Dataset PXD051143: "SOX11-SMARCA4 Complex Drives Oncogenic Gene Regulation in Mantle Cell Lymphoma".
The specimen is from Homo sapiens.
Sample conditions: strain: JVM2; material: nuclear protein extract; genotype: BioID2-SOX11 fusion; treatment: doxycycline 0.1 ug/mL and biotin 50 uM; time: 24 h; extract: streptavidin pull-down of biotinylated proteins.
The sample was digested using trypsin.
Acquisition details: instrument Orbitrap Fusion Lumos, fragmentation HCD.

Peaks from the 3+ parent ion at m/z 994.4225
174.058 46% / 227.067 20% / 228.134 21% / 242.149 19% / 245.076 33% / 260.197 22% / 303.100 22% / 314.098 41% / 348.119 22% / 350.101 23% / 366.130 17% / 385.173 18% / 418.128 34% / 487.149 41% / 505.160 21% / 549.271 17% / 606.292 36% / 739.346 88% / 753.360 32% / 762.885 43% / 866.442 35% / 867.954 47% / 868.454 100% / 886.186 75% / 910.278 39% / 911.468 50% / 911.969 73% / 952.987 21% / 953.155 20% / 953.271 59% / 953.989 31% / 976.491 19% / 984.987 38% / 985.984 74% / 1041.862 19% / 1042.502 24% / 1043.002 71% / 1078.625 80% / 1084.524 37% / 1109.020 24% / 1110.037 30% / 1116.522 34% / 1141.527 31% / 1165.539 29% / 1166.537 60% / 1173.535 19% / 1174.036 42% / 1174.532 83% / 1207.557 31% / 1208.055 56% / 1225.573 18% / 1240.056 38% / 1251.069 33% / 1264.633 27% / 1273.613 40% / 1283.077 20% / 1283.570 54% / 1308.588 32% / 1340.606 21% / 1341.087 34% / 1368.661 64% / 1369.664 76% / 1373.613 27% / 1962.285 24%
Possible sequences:
* (+42.01)-MEDSMDM(+15.99)DM(+15.99)SPLRPQNYLFGC(+57.02)ELK [moderate, 70%]
* (+42.01)-MEDSM(+15.99)DMDM(+15.99)SPLRPQNYLFGC(+57.02)ELK [very weak, 25%]
Observed mass: 2980.246 Da
Assignments (best match): b1 at 174.058; y2 at 260.197; b2 at 303.100; int. DM(+15.99)S at 350.101; b3 at 418.128; b4-H2O at 487.149; b4 at 505.160; y4 at 549.271; y5 at 606.292; y6 at 753.360; y12++ at 762.885; y7 at 866.442; y14++ at 867.954; y15++ at 911.468; y15++ isotope at 911.969; y16-CH4SO++ at 952.987; y16++ at 984.987; y17++ at 1042.502; y19-CH4SO++ at 1141.527; y19++ at 1173.535; y19++ isotope at 1174.036; y19++ 2nd isotope at 1174.532; y11 at 1368.661; y11 isotope at 1369.664